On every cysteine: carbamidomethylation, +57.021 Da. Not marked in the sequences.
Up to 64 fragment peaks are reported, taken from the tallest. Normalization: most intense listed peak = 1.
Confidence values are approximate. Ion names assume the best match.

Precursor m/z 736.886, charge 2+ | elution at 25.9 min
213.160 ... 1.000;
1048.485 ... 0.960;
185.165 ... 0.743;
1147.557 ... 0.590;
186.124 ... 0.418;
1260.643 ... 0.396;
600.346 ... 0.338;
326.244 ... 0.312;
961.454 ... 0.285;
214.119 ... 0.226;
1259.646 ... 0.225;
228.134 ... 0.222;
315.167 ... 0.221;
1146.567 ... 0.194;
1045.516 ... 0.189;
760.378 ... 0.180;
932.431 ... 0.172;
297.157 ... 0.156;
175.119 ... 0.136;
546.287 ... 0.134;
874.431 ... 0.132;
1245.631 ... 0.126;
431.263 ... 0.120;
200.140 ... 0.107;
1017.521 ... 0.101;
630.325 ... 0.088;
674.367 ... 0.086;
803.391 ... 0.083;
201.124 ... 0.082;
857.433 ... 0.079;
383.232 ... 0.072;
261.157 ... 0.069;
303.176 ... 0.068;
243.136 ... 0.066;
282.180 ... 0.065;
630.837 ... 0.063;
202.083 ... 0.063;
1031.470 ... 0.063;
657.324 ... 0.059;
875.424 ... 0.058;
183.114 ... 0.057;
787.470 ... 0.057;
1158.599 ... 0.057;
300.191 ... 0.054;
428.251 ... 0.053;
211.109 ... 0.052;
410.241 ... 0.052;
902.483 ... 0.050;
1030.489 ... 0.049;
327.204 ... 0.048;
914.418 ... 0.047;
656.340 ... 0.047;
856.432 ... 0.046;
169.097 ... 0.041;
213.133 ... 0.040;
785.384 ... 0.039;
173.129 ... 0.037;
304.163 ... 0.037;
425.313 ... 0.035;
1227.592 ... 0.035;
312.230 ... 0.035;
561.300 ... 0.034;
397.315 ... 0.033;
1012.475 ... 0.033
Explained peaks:
mz,ion
175.119,y1
304.163,y2
561.300,y4
787.470,y6
1017.521,y8
1146.567,y9
1259.646,y10
630.325,y10^2+
214.119,b2
327.204,b3
186.124,a2
Candidate peptides: {"NVIEDDIIKEER": "99%"}
Modified residues: none
Chemical formula: C62H105N17O24
Monoisotopic mass: 1471.7518 Da
Matched intensity: 16%
Backbone bonds with an ion: 7 of 11
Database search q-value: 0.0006
Observed mass: 1471.757 Da
Residues the ladder does not order: N1-V2, K9-E10
Another precursor seems to contribute: LVIVSSNCPSIQR [z=2] - b2 213.160, y2 303.176, b3 326.244, b4 425.313, y5 600.346, y6 760.378, y8 961.454, y9 1048.485, y10 1147.557, y11 1260.643

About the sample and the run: Experimental condition: organism: Plasmodium falciparum; strain: NF54; extract: streptavidin pull-down of biotinylated proteins; method: nanoLC-MS/MS Orbitrap Exploris 480 DDA positive mode. Proteolysis: trypsin. Which fragmentation method? HCD.